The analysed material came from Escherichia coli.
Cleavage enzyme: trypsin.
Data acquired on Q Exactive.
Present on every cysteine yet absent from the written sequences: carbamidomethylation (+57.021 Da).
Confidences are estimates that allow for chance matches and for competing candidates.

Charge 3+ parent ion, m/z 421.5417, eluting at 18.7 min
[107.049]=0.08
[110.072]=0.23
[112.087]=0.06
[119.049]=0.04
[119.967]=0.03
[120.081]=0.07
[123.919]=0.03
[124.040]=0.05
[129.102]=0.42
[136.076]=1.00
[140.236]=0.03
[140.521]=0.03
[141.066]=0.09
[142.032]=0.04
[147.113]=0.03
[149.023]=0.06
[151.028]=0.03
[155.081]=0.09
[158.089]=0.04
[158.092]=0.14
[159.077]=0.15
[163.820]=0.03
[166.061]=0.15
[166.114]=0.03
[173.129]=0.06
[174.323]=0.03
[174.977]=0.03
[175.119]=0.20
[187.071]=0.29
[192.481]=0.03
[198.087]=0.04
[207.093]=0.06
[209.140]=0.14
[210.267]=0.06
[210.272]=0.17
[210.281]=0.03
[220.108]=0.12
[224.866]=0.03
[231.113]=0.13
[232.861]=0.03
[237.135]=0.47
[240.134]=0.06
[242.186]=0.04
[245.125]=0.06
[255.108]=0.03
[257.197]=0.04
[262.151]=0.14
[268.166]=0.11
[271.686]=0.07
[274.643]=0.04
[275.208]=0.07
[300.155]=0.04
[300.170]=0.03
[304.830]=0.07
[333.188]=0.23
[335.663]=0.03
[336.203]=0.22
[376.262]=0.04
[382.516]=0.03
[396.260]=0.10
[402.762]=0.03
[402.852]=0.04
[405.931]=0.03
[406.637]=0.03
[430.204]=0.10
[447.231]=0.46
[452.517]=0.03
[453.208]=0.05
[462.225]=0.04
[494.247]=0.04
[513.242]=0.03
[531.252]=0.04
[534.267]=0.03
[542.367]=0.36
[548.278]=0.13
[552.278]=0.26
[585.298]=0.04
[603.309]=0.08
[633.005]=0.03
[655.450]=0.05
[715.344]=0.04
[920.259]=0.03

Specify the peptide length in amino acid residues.
11 residues long.

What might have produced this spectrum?
#1 VHVTDYTNASR | firm

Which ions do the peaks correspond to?
m/z 110.07: H immonium
m/z 112.09: R-NH3 immonium
m/z 136.08: Y immonium
m/z 141.07: internal-AS-H2O
m/z 158.09: y1-NH3
m/z 159.08: internal-AS
m/z 175.12: y1
m/z 209.14: a2
m/z 237.14: b2
m/z 245.13: y2-NH3
m/z 262.15: y2
m/z 274.64: y5++
m/z 333.19: y3
m/z 336.20: b3
m/z 430.20: y4-NH3
m/z 447.23: y4
m/z 453.21: internal-HVTD
m/z 531.25: y5-NH3
m/z 534.27: b5-H2O
m/z 548.28: y5
m/z 552.28: b5
m/z 715.34: b6